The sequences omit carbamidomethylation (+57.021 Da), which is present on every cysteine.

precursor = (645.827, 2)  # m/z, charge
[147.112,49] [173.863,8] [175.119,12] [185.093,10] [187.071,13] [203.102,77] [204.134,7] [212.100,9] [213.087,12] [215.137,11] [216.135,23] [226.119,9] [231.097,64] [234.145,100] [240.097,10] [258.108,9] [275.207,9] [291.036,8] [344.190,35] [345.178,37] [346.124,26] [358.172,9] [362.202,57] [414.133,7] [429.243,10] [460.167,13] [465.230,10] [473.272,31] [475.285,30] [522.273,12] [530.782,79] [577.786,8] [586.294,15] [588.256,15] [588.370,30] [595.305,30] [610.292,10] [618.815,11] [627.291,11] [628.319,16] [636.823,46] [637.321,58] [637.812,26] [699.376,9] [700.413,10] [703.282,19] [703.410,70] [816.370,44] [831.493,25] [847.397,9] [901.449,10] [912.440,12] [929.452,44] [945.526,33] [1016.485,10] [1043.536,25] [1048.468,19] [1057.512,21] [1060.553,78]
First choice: TEDNKDLIQSK (0.99)
Matched intensity: 76% | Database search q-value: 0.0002 | Peptide ends: one end was not made by the enzyme | Stretches of unproven order: none
Matched peaks: {"y1": 147.112, "a2": 203.102, "b2-H2O": 213.087, "y2-H2O": 216.135, "b2": 231.097, "y2": 234.145, "y3-H2O": 344.190, "y3-NH3": 345.178, "b3": 346.124, "internal-DNK": 358.172, "y3": 362.202, "b4": 460.167, "b8^2": 465.230, "y8^2": 473.272, "y4": 475.285, "y9-NH3^2": 522.273, "y9^2": 530.782, "y10-H2O^2": 586.294, "b5": 588.256, "y5": 588.370, "y10^2": 595.305, "precursor-H2O^2": 636.823, "precursor-NH3^2": 637.321, "b6": 703.282, "b7": 816.370, "y7": 831.493, "b8": 929.452, "y8": 945.526, "y9-NH3": 1043.536, "b9": 1057.512, "y9": 1060.553}

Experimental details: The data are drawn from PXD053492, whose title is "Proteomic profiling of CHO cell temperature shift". The sample originates from Cricetulus griseus. Digest: trypsin. Tandem mass spectra were obtained on Orbitrap Eclipse by means of HCD fragmentation.